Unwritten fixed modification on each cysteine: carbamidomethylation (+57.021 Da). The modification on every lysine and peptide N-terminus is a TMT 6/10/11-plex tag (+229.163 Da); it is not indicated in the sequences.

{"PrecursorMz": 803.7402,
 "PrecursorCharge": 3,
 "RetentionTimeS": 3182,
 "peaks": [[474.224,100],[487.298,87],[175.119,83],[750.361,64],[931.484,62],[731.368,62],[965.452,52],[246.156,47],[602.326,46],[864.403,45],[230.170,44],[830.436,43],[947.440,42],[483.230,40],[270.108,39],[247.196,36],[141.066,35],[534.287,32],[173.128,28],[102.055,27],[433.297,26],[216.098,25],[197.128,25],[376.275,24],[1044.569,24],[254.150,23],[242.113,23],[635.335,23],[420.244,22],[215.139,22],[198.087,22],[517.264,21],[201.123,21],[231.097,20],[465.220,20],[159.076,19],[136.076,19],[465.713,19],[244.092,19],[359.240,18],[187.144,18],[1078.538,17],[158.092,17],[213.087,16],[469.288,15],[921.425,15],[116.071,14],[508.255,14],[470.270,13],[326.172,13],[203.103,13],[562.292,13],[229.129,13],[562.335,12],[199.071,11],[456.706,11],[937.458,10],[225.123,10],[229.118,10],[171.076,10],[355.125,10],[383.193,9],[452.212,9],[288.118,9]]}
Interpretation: W(+3.99)NTDNTLGTEITVEDQLAR, 0.90
Molecular formula: C99[13C]4H166N27[15N]O38; Error: -1.4 ppm; Explained intensity: 73%; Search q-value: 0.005; Protein match: Non-selective voltage-gated ion channel VDAC1 (Vdac1, Q60932); Residues: 88-106; Taxon: Mus musculus; Precursor neutral mass: 2408.199 Da
Explained peaks: imm E at 102.055, internal GT-H2O at 141.066, y1-NH3 at 158.092, internal GT at 159.076, internal TV-CO at 173.128, y1 at 175.119, internal TL-CO at 187.144, internal TL-H2O at 197.128, internal NT-H2O at 198.087, internal TV at 201.123, internal TE-CO at 203.103, internal TE-H2O at 213.087, internal TL at 215.139, internal NT at 216.098, internal VE at 229.118, y2-NH3 at 229.129, intact tag at 230.170, internal TE at 231.097, internal DQ at 244.092, y2 at 246.156, internal GTE-H2O at 270.108, internal GTE at 288.118, y3 at 359.240, b1 at 420.244, y4-H2O at 469.288, y4-NH3 at 470.270, y4 at 487.298, b2-NH3 at 517.264, b2 at 534.287, y5 at 602.326, b3 at 635.335, y6 at 731.368, b4 at 750.361, y7 at 830.436, b5 at 864.403, y8 at 931.484, a6 at 937.458, b6-H2O at 947.440, b6 at 965.452, y9 at 1044.569, b7 at 1078.538

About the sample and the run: The sample originates from Mus musculus. The peptides come from proteins digested with trypsin. Instrument: Q Exactive; fragmentation: HCD.